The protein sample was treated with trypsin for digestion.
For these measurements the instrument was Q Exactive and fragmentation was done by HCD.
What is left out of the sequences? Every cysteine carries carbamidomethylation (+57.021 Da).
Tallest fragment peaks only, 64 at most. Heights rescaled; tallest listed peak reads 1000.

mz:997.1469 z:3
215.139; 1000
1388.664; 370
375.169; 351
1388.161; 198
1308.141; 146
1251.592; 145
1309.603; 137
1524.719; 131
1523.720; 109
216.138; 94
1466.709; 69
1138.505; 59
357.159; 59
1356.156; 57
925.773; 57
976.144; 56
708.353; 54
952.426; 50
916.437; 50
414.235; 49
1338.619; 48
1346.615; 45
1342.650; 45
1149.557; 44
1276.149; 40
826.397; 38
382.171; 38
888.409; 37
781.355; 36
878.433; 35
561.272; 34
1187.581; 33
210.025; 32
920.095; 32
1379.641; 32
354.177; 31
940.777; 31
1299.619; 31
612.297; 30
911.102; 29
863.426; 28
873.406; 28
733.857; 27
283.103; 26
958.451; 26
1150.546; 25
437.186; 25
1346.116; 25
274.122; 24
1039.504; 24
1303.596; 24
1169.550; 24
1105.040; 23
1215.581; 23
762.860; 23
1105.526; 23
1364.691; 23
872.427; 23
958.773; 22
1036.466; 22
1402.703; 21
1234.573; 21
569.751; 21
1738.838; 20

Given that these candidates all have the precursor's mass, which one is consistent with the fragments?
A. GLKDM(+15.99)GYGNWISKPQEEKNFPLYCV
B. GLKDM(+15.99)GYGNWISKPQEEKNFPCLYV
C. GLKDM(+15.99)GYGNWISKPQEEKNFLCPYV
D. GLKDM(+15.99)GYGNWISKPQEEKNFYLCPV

The answer is GLKDM(+15.99)GYGNWISKPQEEKNFYLCPV, option D. b and y ions with a match: 17 for A, 17 for B, 17 for C and 21 for D.

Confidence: 0.99
Peak assignments: 215.139 [y2]; 274.122 [int(LC)]; 357.159 [y3-H2O]; 375.169 [y3]; 382.171 [b7-H2O(2+)]; 414.235 [b4]; 437.186 [int(YLC)]; 561.272 [b5]; 569.751 [b10(2+)]; 612.297 [int(PQEEK)]; 733.857 [b13(2+)]; 781.355 [b7]; 826.397 [y13(2+)]; 952.426 [b9]; 1039.504 [b18(2+)]; 1105.040 [y18(2+)]; 1138.505 [b10]; 1169.550 [y9]; 1187.581 [b11-CH4SO]; 1234.573 [b11-NH3]; 1251.592 [b11]; 1299.619 [b22-NH3(2+)]; 1308.141 [b22(2+)]; 1338.619 [b12]; 1346.116 [y22(2+)]; 1346.615 [y22(2+)+i]; 1379.641 [b23-NH3(2+)]; 1388.161 [b23(2+)]; 1388.664 [b23(2+)+i]; 1402.703 [b13-CH4SO]; 1466.709 [b13]; 1523.720 [y12]; 1524.719 [y12+i]; 1738.838 [y14]